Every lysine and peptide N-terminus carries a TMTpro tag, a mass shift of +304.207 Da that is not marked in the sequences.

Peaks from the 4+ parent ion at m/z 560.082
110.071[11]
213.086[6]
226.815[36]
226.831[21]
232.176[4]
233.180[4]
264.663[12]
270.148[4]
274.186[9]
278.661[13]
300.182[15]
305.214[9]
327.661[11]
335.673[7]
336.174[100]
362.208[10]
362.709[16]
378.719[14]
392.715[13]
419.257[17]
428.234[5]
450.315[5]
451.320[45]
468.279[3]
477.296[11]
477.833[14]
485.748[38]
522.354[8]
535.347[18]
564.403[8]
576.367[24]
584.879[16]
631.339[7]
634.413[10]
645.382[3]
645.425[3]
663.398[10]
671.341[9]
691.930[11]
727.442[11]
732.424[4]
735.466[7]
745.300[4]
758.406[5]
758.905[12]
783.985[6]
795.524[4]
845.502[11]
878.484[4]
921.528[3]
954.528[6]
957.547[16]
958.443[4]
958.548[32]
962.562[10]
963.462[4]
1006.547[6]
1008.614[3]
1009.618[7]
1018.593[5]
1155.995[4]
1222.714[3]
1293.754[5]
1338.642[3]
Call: NHDIADVVDKAK
Posterior probability: 99%
Modifications: only the fixed ones | Formula: C80[13C]21H168N20[15N]6O29 | Bond coverage: 11 of 11 | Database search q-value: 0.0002 | Order not shown by the fragments: none
Explained peaks: 336.174 is b3++, 451.320 is y1+, 485.748 is b6++, 576.367 is y5-NH3++, 535.347 is y4++, 419.257 is b1+, 584.879 is y5++, 477.833 is y3++, 278.661 is b2++, 392.715 is b4++, 327.661 is b3-NH3++, 727.442 is y8++, 691.930 is y7++, 110.071 is imm(H), 634.413 is y6++, 671.341 is b3+, 305.214 is tag ion, 522.354 is y2+, 783.985 is y9++, 428.234 is b5++, 270.148 is b2-NH3++

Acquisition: The proteins had been digested by trypsin. Note that the instrument was Orbitrap Fusion Lumos.